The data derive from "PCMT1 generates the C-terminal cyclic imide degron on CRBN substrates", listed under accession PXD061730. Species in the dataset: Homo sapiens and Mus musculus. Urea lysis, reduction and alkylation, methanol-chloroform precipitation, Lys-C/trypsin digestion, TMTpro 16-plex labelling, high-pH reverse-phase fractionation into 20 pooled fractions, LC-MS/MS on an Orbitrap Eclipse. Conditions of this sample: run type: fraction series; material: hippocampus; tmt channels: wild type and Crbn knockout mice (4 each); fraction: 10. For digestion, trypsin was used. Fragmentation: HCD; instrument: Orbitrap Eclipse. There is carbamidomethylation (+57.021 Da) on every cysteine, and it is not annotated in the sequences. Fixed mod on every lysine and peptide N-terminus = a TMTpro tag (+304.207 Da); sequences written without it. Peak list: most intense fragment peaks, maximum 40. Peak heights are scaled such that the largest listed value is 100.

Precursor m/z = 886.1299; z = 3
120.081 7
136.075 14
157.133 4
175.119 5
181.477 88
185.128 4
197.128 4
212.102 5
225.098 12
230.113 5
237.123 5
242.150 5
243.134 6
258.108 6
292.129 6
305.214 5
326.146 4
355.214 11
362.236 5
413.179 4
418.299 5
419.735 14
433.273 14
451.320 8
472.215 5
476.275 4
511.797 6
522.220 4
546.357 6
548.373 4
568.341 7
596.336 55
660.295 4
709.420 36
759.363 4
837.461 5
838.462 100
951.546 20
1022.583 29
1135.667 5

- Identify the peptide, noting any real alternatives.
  {"GAYIELALQTYQEIVTSHSAAS": 0.99}

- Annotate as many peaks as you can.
  * 136.075 = imm. Y
* 157.133 = internal LA-CO
* 185.128 = internal LA
* 225.098 = internal SH
* 230.113 = y3-H2O
* 242.150 = internal LQ
* 243.134 = internal IE
* 258.108 = internal QE
* 292.129 = internal YQ
* 305.214 = intact tag
* 326.146 = internal TSH
* 362.236 = b1
* 413.179 = internal TSHS
* 433.273 = b2
* 472.215 = y5
* 522.220 = internal TYQE
* 568.341 = a3
* 596.336 = b3
* 660.295 = y7
* 709.420 = b4
* 759.363 = y8
* 838.462 = b5
* 951.546 = b6
* 1022.583 = b7
* 1135.667 = b8

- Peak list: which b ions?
  b1, b2, b3, b4, b5, b6, b7 and b8.